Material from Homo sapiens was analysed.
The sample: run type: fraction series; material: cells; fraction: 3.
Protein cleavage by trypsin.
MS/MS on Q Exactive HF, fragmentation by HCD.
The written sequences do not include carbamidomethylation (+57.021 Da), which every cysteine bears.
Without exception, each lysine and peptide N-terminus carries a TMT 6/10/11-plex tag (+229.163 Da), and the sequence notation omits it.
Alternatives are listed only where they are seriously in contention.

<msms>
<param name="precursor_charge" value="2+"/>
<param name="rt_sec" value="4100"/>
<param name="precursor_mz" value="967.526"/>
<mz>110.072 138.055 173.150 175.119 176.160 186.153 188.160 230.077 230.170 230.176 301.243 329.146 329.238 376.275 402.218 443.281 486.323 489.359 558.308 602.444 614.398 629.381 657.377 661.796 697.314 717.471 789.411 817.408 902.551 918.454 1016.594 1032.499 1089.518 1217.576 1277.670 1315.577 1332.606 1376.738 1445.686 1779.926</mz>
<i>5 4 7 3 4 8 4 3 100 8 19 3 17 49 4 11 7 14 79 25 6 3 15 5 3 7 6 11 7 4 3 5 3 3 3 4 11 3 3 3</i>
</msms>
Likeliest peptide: VNDVCTNGQDLIK
Est. probability: 0.99
Competing matches: none close
Modified residues: only the fixed ones
Bonds covered: 12 of 12
Stretches of unproven order: none
Fragment ions: 230.170 [intact tag]; 558.308 [b3]; 376.275 [y1]; 602.444 [y3]; 301.243 [a1]; 329.238 [b1]; 657.377 [b4]; 489.359 [y2]; 443.281 [b2]; 817.408 [b5]; 1332.606 [b10]; 717.471 [y4]; 902.551 [y6]; 789.411 [a5]; 1032.499 [b7]; 1315.577 [b10-NH3]; 918.454 [b6]; 1277.670 [y9]; 329.146 [internal NDV]; 1445.686 [b11]; 1089.518 [b8]; 1376.738 [y10]; 629.381 [a4]; 1217.576 [b9]; 230.077 [internal ND]; 1016.594 [y7]